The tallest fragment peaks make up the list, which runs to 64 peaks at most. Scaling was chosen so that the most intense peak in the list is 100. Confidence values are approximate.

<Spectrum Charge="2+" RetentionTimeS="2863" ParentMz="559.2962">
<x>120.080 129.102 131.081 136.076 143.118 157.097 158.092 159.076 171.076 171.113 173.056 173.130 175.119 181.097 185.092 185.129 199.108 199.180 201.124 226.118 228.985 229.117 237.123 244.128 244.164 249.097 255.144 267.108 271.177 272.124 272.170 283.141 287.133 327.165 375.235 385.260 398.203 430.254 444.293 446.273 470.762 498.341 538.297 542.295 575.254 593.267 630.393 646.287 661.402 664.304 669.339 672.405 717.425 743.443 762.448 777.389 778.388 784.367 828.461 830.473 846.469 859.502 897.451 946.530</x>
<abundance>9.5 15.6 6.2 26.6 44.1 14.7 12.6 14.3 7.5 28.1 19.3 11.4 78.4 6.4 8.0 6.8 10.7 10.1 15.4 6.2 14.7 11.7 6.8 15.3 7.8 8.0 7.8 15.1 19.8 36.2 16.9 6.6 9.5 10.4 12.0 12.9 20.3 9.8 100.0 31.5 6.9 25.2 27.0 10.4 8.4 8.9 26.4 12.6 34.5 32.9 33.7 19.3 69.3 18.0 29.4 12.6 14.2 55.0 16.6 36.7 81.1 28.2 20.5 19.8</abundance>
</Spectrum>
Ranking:
- N(deam)GVESAISLAR (very likely, 95%)
Molecular formula: C46H80N14O18 | Calculated mass: 1116.5775 Da | Residues the ladder does not order: N1-G2, A6-I7, S8-A10
Annotated peaks: y1-NH3+ = 158.092, b2+ = 173.056, y1+ = 175.119, a3+ = 244.128, y5-H2O++ = 271.177, b3+ = 272.124, y4+ = 446.273, y6+ = 630.393, y7+ = 717.425, y8-H2O+ = 828.461, y8+ = 846.469

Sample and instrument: Conditions of this sample: organism: Metallosphaera javensis; material: whole cells; treatment: none (host monoculture). Digest: trypsin. Measured on Orbitrap Exploris 480 (HCD).